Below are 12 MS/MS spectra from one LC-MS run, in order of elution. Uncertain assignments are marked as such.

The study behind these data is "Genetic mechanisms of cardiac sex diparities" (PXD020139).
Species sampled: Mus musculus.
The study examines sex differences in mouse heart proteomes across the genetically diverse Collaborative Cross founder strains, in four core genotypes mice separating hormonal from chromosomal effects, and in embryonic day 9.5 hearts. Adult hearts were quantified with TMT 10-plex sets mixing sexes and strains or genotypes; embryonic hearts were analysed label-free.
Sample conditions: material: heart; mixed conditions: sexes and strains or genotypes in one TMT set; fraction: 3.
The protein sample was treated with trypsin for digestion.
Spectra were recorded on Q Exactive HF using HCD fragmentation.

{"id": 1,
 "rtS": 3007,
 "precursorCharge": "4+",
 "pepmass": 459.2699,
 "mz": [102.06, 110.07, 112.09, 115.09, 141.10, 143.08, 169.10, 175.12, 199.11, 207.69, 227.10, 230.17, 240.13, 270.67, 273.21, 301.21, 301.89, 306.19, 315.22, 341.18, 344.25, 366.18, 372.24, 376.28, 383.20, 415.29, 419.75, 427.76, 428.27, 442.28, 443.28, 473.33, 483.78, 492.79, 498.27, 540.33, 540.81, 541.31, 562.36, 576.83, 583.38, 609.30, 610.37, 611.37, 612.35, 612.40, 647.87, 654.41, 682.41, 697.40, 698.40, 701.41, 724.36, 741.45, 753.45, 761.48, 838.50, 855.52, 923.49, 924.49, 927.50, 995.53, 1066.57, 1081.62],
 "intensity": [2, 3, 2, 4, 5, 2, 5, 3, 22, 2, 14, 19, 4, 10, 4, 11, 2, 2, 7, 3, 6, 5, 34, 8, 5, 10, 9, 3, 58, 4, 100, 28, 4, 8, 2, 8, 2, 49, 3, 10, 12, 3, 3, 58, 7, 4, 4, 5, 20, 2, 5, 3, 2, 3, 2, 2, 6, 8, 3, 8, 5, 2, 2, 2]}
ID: (+229.16)-AAAPAAAPEPERPK(+229.16) (very high)
Ions assigned: 102.06 immonium E, 112.09 immonium R-17, 115.09 AA-28 internal, 141.10 AP-28 internal, 143.08 AA internal, 169.10 AP internal, 199.11 PE-28 internal, 227.10 PE internal, 230.17 whole tag, 240.13 AAP internal, 273.21 a1, 301.21 b1, 315.22 y3^2+, 344.25 a2, 372.24 b2, 376.28 y1, 383.20 PER internal, 415.29 a3, 419.75 y5-17^2+, 428.27 y5^2+, 443.28 b3, 473.33 y2, 483.78 y6-18^2+, 492.79 y6^2+, 540.33 b4, 541.31 y7^2+, 576.83 y8^2+, 583.38 a5, 609.30 PEPER internal, 611.37 b5, 612.35 y9^2+, 612.40 y3-17, 647.87 y10^2+, 654.41 a6, 682.41 b6, 741.45 y4-17, 753.45 b7, 838.50 y5-17, 855.52 y5, 1081.62 y7

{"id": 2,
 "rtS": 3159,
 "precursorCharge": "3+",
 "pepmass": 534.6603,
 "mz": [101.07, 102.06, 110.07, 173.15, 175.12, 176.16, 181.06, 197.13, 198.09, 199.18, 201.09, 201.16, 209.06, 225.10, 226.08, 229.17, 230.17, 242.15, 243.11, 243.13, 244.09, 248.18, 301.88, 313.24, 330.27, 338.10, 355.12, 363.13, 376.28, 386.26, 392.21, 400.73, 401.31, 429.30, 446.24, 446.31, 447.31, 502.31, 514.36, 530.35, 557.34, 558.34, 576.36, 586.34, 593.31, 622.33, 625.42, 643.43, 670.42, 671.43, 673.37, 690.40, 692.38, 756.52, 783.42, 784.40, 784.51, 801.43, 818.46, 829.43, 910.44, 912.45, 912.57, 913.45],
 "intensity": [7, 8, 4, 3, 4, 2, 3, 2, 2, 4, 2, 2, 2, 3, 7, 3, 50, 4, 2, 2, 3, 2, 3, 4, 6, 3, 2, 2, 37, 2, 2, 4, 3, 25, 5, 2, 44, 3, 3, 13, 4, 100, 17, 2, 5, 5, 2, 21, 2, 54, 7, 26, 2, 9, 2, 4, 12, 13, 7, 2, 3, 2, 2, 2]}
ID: K(+229.16)AELLQNEAK(+229.16) (high)
Ions assigned: 101.07 immonium Q, 102.06 immonium E, 201.09 AE internal, 226.08 NE-18 internal, 230.17 whole tag, 242.15 LQ internal, 243.11 QN internal, 243.13 EL internal, 244.09 NE internal, 330.27 a1, 376.28 y1, 400.73 y5-18^2+, 401.31 a2, 429.30 b2, 447.31 y2, 530.35 a3, 558.34 b3, 576.36 y3, 643.43 a4, 671.43 b4, 673.37 y4-17, 690.40 y4, 756.52 a5, 784.51 b5, 801.43 y5-17, 818.46 y5, 912.57 b6

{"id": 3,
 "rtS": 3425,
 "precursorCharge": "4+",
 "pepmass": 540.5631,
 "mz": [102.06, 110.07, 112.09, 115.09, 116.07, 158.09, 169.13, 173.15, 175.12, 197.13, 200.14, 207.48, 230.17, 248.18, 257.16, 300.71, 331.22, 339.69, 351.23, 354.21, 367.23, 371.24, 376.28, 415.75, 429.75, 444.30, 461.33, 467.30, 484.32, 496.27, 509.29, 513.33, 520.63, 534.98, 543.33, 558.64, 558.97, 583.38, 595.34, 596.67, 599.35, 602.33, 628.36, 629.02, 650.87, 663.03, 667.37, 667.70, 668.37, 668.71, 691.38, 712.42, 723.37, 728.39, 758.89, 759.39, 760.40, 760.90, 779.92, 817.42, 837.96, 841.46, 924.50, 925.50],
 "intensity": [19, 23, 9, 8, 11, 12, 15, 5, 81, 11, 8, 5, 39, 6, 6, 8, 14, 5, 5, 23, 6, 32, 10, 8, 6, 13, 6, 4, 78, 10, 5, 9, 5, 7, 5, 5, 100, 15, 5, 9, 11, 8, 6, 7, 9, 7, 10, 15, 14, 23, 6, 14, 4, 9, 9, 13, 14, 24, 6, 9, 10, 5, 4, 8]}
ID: (+229.16)-TLREESQK(+229.16)EDIPVR isolated at M+1 (very high)
Ions assigned: 102.06 immonium E, 112.09 immonium R-17, 158.09 y1-17, 169.13 PV-28 internal, 175.12 y1, 197.13 PV internal, 230.17 whole tag, 257.16 y2-17, 300.71 b3^2+, 331.22 b1, 354.21 y3-17, 371.24 y3, 429.75 b5^2+, 444.30 b2, 467.30 y4-17, 484.32 y4, 520.63 b9^3+, 543.33 y7^2+, 558.97 b10^3+, 583.38 b3-17, 596.67 b11^3+, 599.35 y5, 602.33 K(+229.16)ED internal, 629.02 b12^3+, 650.87 y9^2+, 712.42 b4-17, 728.39 y6, 779.92 y11^2+, 837.96 b10^2+, 841.46 b5-17

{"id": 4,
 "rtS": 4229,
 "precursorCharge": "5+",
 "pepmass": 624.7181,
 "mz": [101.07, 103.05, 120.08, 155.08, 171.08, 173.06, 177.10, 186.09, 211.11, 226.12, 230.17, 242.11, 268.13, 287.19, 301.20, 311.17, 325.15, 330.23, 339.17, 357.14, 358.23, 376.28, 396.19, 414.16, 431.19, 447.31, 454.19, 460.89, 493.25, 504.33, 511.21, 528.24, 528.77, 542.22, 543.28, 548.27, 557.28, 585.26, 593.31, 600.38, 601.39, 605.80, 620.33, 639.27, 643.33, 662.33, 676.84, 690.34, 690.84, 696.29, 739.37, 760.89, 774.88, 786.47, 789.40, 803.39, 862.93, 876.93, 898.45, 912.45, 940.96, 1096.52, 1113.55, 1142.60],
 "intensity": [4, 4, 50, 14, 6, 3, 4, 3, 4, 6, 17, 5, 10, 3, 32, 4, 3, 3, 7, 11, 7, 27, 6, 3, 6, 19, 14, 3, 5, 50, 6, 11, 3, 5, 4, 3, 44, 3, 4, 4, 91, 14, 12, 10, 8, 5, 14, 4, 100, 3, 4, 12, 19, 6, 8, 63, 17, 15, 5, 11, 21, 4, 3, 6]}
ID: (+229.16)-GAP(+15.99)GDRGEAGPP(+15.99)GPAGFAGPP(+15.99)GADGQPGAK(+229.16) (moderate)
Ions assigned: 101.07 immonium Q, 120.08 immonium F, 155.08 GP internal, 171.08 P(+15.99)G internal, 173.06 GD internal, 186.09 GQ internal, 211.11 PP(+15.99) internal, 226.12 QP internal, 230.17 whole tag, 242.11 AP(+15.99)G internal, 268.13 GPP(+15.99) internal, 287.19 b1, 301.20 y4^2+, 325.15 GPP(+15.99)G internal, 330.23 a2, 339.17 AGPP(+15.99) internal, 357.14 AP(+15.99)GD internal, 358.23 b2, 376.28 y1, 396.19 P(+15.99)GPAG internal, 414.16 P(+15.99)GADG internal, 447.31 y2, 454.19 PP(+15.99)GAD internal, 493.25 b8^2+, 504.33 y3, 511.21 PP(+15.99)GADG internal, 528.77 b9^2+, 542.22 P(+15.99)GADGQ internal, 548.27 b10-18^2+, 557.28 b10^2+, 601.39 y4, 605.80 b11^2+, 620.33 y11^2+, 643.33 b5, 662.33 b12^2+, 690.84 b13^2+, 739.37 b14^2+, 774.88 b15^2+, 786.47 y6, 803.39 b16^2+, 876.93 b17^2+, 912.45 b18^2+, 940.96 b19^2+, 1096.52 b10-17, 1113.55 b10, 1142.60 y10

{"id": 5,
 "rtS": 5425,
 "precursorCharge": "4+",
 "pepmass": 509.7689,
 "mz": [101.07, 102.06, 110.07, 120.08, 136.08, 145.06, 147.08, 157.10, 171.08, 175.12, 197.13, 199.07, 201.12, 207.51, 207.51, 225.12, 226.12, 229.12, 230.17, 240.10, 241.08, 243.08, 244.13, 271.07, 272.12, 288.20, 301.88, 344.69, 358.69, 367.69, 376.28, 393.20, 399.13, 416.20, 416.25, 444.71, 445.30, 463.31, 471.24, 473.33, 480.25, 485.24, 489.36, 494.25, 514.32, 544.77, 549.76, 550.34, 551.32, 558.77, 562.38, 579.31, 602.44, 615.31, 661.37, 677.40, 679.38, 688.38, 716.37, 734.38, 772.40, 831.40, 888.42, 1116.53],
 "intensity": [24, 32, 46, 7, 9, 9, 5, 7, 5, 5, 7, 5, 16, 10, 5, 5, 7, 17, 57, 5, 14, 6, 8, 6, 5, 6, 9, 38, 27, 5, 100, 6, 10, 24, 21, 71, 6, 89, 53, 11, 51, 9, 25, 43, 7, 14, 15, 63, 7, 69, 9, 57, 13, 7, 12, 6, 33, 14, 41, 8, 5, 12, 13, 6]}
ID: (+229.16)-WYHN(+0.98)GVELQESSK(+229.16) (very high)
Ions assigned: 101.07 immonium Q, 102.06 immonium E, 110.07 immonium H, 136.08 immonium Y, 157.10 GV internal, 201.12 VE-28 internal, 229.12 VE internal, 230.17 whole tag, 272.12 N(+0.98)GV internal, 358.69 b3^2+, 376.28 y1, 416.20 b4^2+, 416.25 b1, 444.71 b5^2+, 445.30 y2-18, 463.31 y2, 485.24 b6-18^2+, 494.25 b6^2+, 549.76 b7-18^2+, 550.34 y3, 551.32 a2, 558.77 b7^2+, 579.31 b2, 615.31 b8^2+, 661.37 y4-18, 679.38 y4, 688.38 a3, 716.37 b3, 831.40 b4, 888.42 b5, 1116.53 b7

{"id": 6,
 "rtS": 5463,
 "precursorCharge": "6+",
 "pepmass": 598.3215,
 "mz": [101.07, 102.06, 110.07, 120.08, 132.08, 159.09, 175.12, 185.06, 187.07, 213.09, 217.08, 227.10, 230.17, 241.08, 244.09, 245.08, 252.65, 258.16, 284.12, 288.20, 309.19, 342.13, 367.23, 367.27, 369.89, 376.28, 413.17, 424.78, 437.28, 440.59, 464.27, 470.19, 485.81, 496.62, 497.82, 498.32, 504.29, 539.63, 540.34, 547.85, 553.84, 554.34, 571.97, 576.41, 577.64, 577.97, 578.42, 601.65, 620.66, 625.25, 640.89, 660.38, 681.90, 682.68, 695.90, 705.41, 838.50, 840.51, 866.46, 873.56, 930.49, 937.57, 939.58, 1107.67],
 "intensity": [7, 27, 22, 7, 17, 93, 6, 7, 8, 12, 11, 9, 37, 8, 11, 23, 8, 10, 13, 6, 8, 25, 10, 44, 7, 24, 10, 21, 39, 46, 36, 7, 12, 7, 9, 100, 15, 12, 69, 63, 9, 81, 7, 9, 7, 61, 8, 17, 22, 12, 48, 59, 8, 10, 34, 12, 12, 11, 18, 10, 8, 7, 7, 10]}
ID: (+229.16)-K(+229.16)ASAGPHPDAPEDAGADEEWVFDK(+229.16)K(+229.16) isolated at M+1 (very high)
Ions assigned: 102.06 immonium E, 110.07 immonium H, 120.08 immonium F, 159.09 immonium W, 187.07 DA internal, 213.09 PD internal, 217.08 ED-28 internal, 227.10 PE internal, 230.17 whole tag, 244.09 DAG internal, 245.08 ED internal, 284.12 PDA internal, 342.13 PED internal, 367.27 y2^2+, 369.89 b7^3+, 376.28 y1, 413.17 DAPE internal, 424.78 y3^2+, 437.28 b5^2+, 440.59 b9^3+, 464.27 b10^3+, 470.19 PEDAG internal, 485.81 b6^2+, 496.62 b11^3+, 498.32 y4^2+, 539.63 b12^3+, 547.85 y5^2+, 554.34 b7^2+, 577.97 b13^3+, 601.65 b14^3+, 620.66 b15^3+, 625.25 PDAPED internal, 640.89 y6^2+, 660.38 b9^2+, 682.68 b17^3+, 695.90 b10^2+, 705.41 y7^2+, 866.46 b13^2+, 873.56 b5, 930.49 b15^2+, 1107.67 b7

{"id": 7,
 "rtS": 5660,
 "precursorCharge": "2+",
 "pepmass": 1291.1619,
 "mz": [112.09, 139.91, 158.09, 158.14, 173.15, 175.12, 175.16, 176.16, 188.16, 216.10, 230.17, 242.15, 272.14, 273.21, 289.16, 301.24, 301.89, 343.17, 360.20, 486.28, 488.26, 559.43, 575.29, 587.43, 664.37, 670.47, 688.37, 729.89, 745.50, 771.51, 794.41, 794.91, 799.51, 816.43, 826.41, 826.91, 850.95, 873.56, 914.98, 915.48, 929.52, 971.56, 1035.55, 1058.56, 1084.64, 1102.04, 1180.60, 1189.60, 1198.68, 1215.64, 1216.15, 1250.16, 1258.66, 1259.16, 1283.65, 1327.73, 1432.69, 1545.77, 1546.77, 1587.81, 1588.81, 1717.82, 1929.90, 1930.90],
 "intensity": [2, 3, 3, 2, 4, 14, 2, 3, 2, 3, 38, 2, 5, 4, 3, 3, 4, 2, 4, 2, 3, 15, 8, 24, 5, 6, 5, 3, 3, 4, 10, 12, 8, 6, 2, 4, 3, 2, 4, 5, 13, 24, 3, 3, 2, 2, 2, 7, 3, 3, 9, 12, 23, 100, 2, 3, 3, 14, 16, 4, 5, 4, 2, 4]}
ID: (+229.16)-K(+229.16)M(+15.99)EGDLNEMEIQLSQANR isolated at M+1 (very high)
Ions assigned: 112.09 immonium R-17, 158.09 y1-17, 175.12 y1, 230.17 whole tag, 272.14 y2-17, 289.16 y2, 343.17 y3-17, 360.20 y3, 488.26 y4, 559.43 a1, 575.29 y5, 587.43 b1, 670.47 b2-64, 688.37 y6, 799.51 b3-64, 816.43 y7, 826.41 b10^2+, 826.91 b10^2+ M+1, 929.52 y8, 971.56 b5-64, 1035.55 b5, 1058.56 y9, 1084.64 b6-64, 1189.60 y10, 1198.68 b7-64, 1258.66 parent-64^2+, 1259.16 parent-64^2+ M+1, 1327.73 b8-64, 1432.69 y12, 1545.77 y13, 1546.77 y13 M+1, 1587.81 b10-64, 1588.81 b10-64 M+1, 1717.82 y15, 1929.90 y17-64, 1930.90 y17-64 M+1

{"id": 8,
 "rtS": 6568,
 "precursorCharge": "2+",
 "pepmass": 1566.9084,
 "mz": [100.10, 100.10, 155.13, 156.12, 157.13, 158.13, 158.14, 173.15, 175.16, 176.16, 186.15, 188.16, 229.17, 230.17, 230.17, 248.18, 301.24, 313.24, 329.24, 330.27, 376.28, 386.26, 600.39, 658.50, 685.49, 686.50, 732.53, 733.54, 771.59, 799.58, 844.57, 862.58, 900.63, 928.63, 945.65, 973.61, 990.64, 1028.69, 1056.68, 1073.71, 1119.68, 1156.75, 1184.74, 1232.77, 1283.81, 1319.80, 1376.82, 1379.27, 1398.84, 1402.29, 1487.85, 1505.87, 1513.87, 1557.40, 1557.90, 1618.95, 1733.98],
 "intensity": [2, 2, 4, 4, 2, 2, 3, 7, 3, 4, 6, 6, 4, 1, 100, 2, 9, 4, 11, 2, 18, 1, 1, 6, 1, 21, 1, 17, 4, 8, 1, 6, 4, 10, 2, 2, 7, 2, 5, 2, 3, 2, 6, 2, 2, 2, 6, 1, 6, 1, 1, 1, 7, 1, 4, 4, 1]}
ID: (+229.16)-VK(+229.16)LEQQVDDLEGSLEQEK(+229.16)K(+229.16) isolated at M+1 (very high)
Ions assigned: 230.17 whole tag, 301.24 a1, 329.24 b1, 376.28 y1, 600.39 K(+229.16)LE internal, 658.50 a2, 686.50 b2, 733.54 y2, 771.59 a3, 799.58 b3, 844.57 y3-18, 862.58 y3, 900.63 a4, 928.63 b4, 973.61 y4-17, 990.64 y4, 1028.69 a5, 1056.68 b5, 1119.68 y5, 1156.75 a6, 1184.74 b6, 1232.77 y6, 1283.81 b7, 1319.80 y7, 1376.82 y8, 1398.84 b8, 1402.29 y18^2+, 1487.85 y9-18, 1505.87 y9, 1513.87 b9, 1557.40 parent-18^2+, 1557.90 parent-17^2+, 1618.95 y10, 1733.98 y11

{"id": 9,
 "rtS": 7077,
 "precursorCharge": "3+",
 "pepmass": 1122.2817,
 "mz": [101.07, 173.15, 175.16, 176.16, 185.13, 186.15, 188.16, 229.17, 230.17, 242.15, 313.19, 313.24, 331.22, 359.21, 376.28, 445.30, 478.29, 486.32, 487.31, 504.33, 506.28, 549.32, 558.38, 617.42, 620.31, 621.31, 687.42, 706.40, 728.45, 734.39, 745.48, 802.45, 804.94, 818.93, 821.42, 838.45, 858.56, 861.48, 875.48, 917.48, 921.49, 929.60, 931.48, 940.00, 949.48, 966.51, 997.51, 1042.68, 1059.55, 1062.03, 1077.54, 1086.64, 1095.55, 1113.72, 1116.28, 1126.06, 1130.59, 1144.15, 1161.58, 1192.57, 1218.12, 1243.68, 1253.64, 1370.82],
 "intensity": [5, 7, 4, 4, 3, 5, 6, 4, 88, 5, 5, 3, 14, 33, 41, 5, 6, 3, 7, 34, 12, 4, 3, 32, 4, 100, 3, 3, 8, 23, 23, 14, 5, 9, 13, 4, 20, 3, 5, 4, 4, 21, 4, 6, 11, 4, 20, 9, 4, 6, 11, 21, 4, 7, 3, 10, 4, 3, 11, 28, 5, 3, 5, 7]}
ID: (+229.16)-EFDISQQN(+0.98)SK(+229.16)IEDEQALALQLQK(+229.16) isolated at M+1 (high)
Ions assigned: 101.07 immonium Q, 185.13 AL internal, 230.17 whole tag, 242.15 LQ internal, 313.19 QAL internal, 331.22 a1, 359.21 b1, 376.28 y1, 445.30 SK(+229.16) internal, 478.29 a2, 486.32 y2-18, 487.31 y2-17, 504.33 y2, 506.28 b2, 558.38 SK(+229.16)I internal, 617.42 y3, 621.31 b3, 687.42 SK(+229.16)IE internal, 706.40 a4, 728.45 y4-17, 734.39 b4, 745.48 y4, 818.93 b10^2+, 821.42 b5, 858.56 y5, 875.48 b11^2+, 921.49 a6, 929.60 y6, 931.48 b6-18, 940.00 b12^2+, 949.48 b6, 997.51 b13^2+, 1042.68 y7, 1062.03 b14^2+, 1077.54 b7, 1086.64 y15^2+, 1113.72 y8, 1116.28 parent-17^3+, 1126.06 b15^2+, 1144.15 y16^2+, 1161.58 b16^2+, 1192.57 b8, 1218.12 b17^2+, 1253.64 b18^2+, 1370.82 y10

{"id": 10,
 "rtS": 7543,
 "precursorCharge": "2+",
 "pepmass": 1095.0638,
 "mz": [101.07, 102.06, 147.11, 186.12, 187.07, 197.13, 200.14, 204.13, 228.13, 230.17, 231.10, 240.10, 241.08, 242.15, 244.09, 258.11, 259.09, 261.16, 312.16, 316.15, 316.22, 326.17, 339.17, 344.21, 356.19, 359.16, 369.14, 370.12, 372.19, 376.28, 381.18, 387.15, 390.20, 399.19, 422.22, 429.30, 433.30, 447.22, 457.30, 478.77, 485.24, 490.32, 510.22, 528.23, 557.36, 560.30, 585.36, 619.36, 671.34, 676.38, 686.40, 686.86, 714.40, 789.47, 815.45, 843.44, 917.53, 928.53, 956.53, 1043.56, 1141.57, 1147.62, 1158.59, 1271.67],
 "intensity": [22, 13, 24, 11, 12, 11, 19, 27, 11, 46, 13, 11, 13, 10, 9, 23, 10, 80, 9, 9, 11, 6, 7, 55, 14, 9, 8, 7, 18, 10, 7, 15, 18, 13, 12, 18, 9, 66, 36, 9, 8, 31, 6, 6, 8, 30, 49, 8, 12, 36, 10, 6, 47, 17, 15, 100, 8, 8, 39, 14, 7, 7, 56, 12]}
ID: NLQEEISDLTEQLGEGGK(+229.16) (high)
Ions assigned: 101.07 immonium Q, 102.06 immonium E, 200.14 a2, 228.13 b2, 230.17 whole tag, 339.17 b3-17, 356.19 b3, 376.28 y1, 433.30 y2, 485.24 b4, 490.32 y3, 619.36 y4, 676.38 y5, 789.47 y6, 917.53 y7, 1147.62 y9

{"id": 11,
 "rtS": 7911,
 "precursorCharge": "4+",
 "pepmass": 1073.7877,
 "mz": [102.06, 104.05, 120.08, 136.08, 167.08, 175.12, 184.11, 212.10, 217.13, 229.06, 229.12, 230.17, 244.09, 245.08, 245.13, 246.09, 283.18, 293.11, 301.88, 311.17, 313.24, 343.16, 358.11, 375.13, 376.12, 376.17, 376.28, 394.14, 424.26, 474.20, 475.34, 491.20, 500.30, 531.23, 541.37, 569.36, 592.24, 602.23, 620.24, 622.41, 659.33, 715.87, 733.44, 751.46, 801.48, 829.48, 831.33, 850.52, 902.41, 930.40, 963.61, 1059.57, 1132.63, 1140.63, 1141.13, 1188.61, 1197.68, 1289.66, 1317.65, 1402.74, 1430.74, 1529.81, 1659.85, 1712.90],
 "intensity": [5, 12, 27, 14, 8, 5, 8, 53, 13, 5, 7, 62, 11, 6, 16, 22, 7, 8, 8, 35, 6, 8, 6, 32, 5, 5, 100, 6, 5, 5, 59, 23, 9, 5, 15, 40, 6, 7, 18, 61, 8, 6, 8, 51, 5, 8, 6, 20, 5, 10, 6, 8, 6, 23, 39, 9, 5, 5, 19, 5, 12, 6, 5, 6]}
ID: MNEVGFYEPFMDEPNVIPNK(+229.16)PYTEEELVEFVK(+229.16) (high)
Ions assigned: 102.06 immonium E, 104.05 immonium M, 120.08 immonium F, 136.08 immonium Y, 184.11 PN-28 internal, 212.10 PN internal, 217.13 PF-28 internal, 229.06 b2-17, 229.12 EV internal, 230.17 whole tag, 244.09 NE internal, 245.08 DE internal, 245.13 PF internal, 246.09 b2, 293.11 YE internal, 311.17 PNV internal, 343.16 NEV internal, 358.11 b3-17, 375.13 b3, 376.12 MDE internal, 376.17 PFM internal, 376.28 y1, 394.14 FMD internal, 424.26 PNVI internal, 474.20 b4, 475.34 y2, 491.20 PFMD internal, 531.23 b5, 569.36 PNK(+229.16) internal, 620.24 PFMDE internal, 622.41 y3, 733.44 y4-18, 751.46 y4, 829.48 PNK(+229.16)PY internal, 850.52 y5, 963.61 y6, 1140.63 y15^2+, 1141.13 y15^2+ M+1

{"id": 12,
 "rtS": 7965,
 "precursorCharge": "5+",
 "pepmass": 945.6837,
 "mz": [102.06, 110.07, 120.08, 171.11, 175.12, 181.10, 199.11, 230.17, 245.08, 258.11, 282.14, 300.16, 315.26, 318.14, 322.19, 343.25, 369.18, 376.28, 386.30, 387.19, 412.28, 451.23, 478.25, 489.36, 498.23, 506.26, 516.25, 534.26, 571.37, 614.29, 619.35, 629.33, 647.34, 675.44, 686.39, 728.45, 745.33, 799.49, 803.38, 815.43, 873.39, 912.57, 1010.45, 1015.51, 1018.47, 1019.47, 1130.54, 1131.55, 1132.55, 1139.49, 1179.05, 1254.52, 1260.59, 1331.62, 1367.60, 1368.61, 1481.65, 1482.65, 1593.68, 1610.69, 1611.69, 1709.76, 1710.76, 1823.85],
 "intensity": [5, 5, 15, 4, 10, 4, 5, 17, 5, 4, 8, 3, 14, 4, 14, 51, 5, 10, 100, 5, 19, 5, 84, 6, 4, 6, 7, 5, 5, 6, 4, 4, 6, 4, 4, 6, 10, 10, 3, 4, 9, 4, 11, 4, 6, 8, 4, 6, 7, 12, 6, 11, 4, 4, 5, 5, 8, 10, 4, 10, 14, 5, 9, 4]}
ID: (+229.16)-LTVAGGAISTPLTDQTVAESQEAVFEC(+57.02)EVANPESEGEWLK(+229.16) isolated at M+3 (low)
Ions assigned: 102.06 immonium E, 120.08 immonium F, 230.17 whole tag, 315.26 a1, 343.25 b1, 376.28 y1, 489.36 y2, 675.44 y3, 728.45 b6, 799.49 b7, 912.57 b8